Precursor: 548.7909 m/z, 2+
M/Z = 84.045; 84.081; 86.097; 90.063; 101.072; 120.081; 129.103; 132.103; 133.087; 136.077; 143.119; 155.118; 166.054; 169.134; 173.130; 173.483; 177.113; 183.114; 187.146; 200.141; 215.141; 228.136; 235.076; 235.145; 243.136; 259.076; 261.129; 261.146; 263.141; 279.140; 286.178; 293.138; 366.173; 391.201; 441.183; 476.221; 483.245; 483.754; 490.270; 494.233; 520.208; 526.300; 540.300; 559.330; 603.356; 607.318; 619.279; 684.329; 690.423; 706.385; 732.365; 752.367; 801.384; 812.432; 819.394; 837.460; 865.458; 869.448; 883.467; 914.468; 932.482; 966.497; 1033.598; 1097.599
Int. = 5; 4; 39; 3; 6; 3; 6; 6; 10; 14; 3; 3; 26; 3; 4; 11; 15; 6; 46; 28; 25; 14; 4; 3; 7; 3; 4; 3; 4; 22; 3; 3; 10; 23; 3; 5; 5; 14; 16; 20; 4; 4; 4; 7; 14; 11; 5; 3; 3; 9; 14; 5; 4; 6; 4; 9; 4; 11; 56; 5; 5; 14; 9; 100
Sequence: NLYVISQM[+15.9949]L (99%)
Mods: oxidation on M8 | Elemental formula: C49H81N11O15S | Calculated mass: 1095.5634 Da | Precursor error: +3.5 ppm | Bonds covered: 6 of 8 | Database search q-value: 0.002 | Measured neutral mass: 1095.567 Da | Stretches of unproven order: N1-L2, S6-Q7
Explained peaks: Imm-L/I at 86.097; a_2 at 200.141; b_3 at 391.201; y_2 at 279.140; y_4 at 494.233; b_4 at 490.270; b_2 at 228.136; b_5 at 603.356; Imm-Y at 136.077; y_7 at 869.448; y_5 at 607.318; y_6 at 706.385; y_1 at 132.103; Imm-Q at 101.072; y_4-H2O at 476.221; Imm-Q-NH3 at 84.045; y_2-H2O at 261.129
Looks chimeric with: TLAKYLM[+15.9949]EL (2+), giving b_2 at 215.141; y_2 at 261.146; b_3 at 286.178; y_5 at 684.329; b_6 at 690.423; y_6 at 812.432; b_7 at 837.460; y_7 at 883.467

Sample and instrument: In terms of species, the sample is from Homo sapiens. Sample conditions: run type: fraction series; strain: SK-N-MC expressing HLA-A*02:01; material: cells; health: Ewing sarcoma; treatment: untreated; extract: HLA class I peptides (bb7.2 immunoprecipitation); fraction: 8. A protease was not used on the sample before the peptides were measured. Instrument: Orbitrap Fusion.